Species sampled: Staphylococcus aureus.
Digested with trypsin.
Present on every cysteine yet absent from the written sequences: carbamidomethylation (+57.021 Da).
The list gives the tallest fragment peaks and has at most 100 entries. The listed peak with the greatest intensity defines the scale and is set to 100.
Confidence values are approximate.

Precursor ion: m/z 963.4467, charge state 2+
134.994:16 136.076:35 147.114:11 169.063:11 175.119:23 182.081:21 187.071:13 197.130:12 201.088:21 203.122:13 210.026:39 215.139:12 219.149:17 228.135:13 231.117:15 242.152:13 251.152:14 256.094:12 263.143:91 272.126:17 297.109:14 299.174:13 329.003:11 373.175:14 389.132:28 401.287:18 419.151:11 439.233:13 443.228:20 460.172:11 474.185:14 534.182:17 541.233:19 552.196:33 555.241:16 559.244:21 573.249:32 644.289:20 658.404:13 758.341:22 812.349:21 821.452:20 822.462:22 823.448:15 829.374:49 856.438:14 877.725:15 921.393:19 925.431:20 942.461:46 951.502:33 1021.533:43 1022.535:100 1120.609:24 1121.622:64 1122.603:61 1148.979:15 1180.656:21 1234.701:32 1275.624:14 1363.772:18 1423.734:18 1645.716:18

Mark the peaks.
263.143 is y2 | 201.088 is b2 | 272.126 is b3 | 474.185 is b5 | 573.249 is b6 | 644.289 is b7 | 758.341 is b8 | 829.374 is b9 | 942.461 is b10 | 555.241 is b6-H2O | 812.349 is b9-NH3 | 925.431 is b10-NH3 | 299.174 is int NAI | 373.175 is int ASDV | 389.132 is int DGTD | 136.076 is imm. Y

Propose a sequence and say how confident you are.
AEASDVANAIYDGTDAVML
Match confidence: very strong, 99%
Other possibilities: none in contention

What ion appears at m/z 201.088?
The ion b2 gives the peak at m/z 201.088; it corresponds to the first 2 residues (AE), charge 1+.

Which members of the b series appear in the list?
b2, b3, b5, b6, b7, b8, b9 and b10.